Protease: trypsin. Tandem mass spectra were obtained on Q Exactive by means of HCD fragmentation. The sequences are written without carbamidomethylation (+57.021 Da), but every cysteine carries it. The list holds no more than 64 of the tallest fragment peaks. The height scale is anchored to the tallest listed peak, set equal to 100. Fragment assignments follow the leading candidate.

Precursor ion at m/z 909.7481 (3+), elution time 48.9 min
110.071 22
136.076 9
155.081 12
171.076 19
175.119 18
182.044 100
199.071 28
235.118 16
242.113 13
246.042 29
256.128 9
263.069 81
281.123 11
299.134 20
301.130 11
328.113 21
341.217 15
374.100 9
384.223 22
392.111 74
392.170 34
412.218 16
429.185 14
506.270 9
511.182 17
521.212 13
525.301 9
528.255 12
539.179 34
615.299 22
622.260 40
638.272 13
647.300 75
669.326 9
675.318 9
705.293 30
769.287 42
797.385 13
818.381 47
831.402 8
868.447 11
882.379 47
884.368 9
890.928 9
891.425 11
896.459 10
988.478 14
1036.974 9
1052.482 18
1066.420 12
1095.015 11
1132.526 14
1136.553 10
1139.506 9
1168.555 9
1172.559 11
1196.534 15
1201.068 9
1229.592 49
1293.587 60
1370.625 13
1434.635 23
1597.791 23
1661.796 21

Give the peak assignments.
* 175.119 = y1
* 392.170 = y3
* 521.212 = y4
* 622.260 = y5
* 769.287 = y6
* 882.379 = y7
* 1052.482 = y9
* 1139.506 = y10
* 1196.534 = y11
* 1293.587 = y12
* 647.300 = y12²⁺
* 1661.796 = y16
* 831.402 = y16²⁺
* 1095.015 = y20²⁺
* 263.069 = b2
* 392.111 = b3
* 539.179 = b4
* 1066.420 = b8
* 1434.635 = b12
* 705.293 = y6-CH4SO
* 818.381 = y7-CH4SO
* 988.478 = y9-CH4SO
* 1229.592 = y12-CH4SO
* 615.299 = y12-CH4SO²⁺
* 1597.791 = y16-CH4SO
* 890.928 = y17-H2O²⁺
* 891.425 = y17-NH3²⁺
* 1036.974 = y19-NH3²⁺
* 199.071 = b2-CH4SO
* 328.113 = b3-CH4SO
* 374.100 = b3-H2O
* 1370.625 = b12-CH4SO
* 511.182 = a4
* 155.081 = int(PG)
* 235.118 = int(HP)
* 242.113 = int(PGS)
* 256.128 = int(PTG)
* 299.134 = int(PGSG)
* 301.130 = int(YH)
* 412.218 = int(PGSGI)
* 429.185 = int(QYH)
* 525.301 = int(PGSGIL)
* 528.255 = int(VQYH)
* 110.071 = imm(H)
* 136.076 = imm(Y)

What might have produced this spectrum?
{"DM[Oxidation]EFVQYHPTGLPGSGILM[Oxidation]TEGCR": 0.99}

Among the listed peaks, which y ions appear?
y1, y3, y4, y5, y6, y7, y9, y10, y11, y12, y16 and y20.

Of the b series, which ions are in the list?
b2, b3, b4, b8 and b12.